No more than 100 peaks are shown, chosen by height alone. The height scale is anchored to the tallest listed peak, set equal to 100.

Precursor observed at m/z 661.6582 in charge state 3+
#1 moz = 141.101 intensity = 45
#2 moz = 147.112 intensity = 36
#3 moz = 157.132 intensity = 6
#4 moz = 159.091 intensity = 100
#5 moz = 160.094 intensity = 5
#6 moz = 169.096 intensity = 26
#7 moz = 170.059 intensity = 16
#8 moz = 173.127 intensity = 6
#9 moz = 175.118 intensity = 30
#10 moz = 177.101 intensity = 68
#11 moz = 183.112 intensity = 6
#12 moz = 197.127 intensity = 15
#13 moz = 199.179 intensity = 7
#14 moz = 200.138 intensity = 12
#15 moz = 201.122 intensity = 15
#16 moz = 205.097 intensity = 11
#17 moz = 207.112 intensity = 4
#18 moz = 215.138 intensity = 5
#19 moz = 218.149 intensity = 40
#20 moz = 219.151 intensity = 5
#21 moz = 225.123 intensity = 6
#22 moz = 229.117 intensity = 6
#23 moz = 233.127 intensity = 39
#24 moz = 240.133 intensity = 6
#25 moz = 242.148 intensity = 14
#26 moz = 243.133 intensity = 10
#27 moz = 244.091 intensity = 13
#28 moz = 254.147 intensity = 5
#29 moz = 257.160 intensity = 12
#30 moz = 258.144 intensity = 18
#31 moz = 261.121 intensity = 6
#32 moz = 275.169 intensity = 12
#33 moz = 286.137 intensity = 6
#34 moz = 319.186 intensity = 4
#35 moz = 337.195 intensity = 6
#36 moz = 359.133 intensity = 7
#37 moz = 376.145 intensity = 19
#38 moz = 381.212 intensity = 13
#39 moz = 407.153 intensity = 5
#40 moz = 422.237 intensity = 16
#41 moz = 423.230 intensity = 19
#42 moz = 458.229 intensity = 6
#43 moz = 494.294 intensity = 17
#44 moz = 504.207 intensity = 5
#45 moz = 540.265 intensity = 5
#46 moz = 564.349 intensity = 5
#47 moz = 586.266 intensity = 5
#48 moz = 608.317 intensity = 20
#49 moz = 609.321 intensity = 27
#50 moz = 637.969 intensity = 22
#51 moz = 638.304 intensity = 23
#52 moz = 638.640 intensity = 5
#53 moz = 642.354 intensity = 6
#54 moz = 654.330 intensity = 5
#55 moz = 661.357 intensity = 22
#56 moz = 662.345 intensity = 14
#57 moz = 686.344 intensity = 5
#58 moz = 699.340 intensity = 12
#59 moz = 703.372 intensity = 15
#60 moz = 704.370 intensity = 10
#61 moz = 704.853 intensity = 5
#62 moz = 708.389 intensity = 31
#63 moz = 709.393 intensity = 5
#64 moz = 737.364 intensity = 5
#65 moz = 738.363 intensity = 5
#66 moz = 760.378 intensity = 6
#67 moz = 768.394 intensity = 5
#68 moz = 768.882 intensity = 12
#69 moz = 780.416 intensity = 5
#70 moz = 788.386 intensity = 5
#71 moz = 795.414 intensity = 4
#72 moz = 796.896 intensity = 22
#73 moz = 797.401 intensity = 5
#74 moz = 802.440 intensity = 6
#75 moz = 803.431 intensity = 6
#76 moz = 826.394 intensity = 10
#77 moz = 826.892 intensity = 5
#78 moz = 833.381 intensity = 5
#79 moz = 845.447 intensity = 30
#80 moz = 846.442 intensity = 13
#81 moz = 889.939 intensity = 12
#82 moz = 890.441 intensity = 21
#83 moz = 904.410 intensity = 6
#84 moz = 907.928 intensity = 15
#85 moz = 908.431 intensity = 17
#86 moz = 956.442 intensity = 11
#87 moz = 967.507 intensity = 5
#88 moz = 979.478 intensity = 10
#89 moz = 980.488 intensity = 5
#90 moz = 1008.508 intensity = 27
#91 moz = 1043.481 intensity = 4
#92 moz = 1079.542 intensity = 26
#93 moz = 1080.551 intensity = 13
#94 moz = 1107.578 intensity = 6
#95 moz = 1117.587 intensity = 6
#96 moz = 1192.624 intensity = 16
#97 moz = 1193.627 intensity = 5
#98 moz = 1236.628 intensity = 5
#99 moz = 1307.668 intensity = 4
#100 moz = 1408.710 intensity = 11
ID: GFWGDLAEKELEWFQK (very strong, 99%)
Molecular formula: C95H131N21O26 | Theoretical neutral mass: 1981.9574 Da | Precursor mass error: -2.3 ppm | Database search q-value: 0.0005 | Observed mass: 1981.953 Da | Specificity: one end was not made by the enzyme
Fragment ions: y1 = 147.112 | imm. W = 159.091 | imm. W M+1 = 160.094 | a2 = 177.101 | b2 = 205.097 | y2-H2O = 257.160 | y2-NH3 = 258.144 | y2 = 275.169 | int. GDL = 286.137 | int. WGD = 359.133 | y3 = 422.237 | y4 = 608.317 | y10 2+ = 654.330 | y5 = 737.364 | y12 2+ = 768.394 | y13-NH3 2+ = 788.386 | y13 2+ = 796.896 | y13 2+ M+1 = 797.401 | y14 2+ = 889.939 | y14 2+ M+1 = 890.441 | y7 = 979.478 | y7 M+1 = 980.488 | y8 = 1107.578 | y9 = 1236.628 | y10 = 1307.668

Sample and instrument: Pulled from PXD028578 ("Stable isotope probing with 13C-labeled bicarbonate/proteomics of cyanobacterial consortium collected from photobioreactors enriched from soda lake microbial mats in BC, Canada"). Taxonomy: Phormidium sp. OSCR. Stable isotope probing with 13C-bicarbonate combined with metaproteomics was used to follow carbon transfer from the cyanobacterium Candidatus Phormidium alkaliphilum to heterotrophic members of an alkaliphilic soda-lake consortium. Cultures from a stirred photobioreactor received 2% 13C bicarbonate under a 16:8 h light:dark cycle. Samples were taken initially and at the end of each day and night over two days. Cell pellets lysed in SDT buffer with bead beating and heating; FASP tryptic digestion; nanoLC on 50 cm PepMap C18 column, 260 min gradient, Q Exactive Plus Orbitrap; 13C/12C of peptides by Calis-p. Digestion was done with trypsin. Fragmentation | HCD.